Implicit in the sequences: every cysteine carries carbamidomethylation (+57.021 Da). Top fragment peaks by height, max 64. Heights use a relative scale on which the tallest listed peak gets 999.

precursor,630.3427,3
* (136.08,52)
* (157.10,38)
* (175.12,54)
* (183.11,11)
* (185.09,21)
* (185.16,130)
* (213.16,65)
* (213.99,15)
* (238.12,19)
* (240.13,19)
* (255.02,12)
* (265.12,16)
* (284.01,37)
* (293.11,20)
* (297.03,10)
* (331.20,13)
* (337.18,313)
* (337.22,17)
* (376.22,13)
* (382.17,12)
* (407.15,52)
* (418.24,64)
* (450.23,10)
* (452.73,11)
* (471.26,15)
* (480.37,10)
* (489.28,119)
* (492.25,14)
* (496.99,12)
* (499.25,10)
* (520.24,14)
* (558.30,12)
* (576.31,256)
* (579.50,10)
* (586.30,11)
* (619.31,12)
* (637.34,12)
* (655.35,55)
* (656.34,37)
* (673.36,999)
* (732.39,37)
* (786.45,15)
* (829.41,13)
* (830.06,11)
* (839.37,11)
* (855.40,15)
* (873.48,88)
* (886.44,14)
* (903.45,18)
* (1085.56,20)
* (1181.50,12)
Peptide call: LVYENINGLSIPSASGVR
Assignment confidence: 99%
Formula: C83H137N23O27
Calculated mass: 1888.0054 Da
Precursor error: +0.4 ppm
Protein's organism: Homo sapiens
Residues the ladder does not order: L1-V2, E4-N5, N7-G8, G16-V17
Ions assigned: immonium Y = 136.08 | internal GV = 157.10 | y1 = 175.12 | internal PS = 185.09 | a2 = 185.16 | b2 = 213.16 | internal YE-CO = 265.12 | internal YE = 293.11 | y3 = 331.20 | y7²⁺ = 337.18 | b3 = 376.22 | internal YEN = 407.15 | y4 = 418.24 | y5 = 489.28 | internal PSASGV = 499.25 | internal YENI = 520.24 | y6-H2O = 558.30 | y6 = 576.31 | b5 = 619.31 | y7-H2O = 655.35 | y7-NH3 = 656.34 | y7 = 673.36 | b6 = 732.39 | y8 = 786.45 | b7-NH3 = 829.41 | y9 = 873.48 | b8-NH3 = 886.44 | b8 = 903.45 | b10-H2O = 1085.56

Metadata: Taxon: Homo sapiens. Digestion of the proteins employed trypsin. Precursor fragmentation: HCD.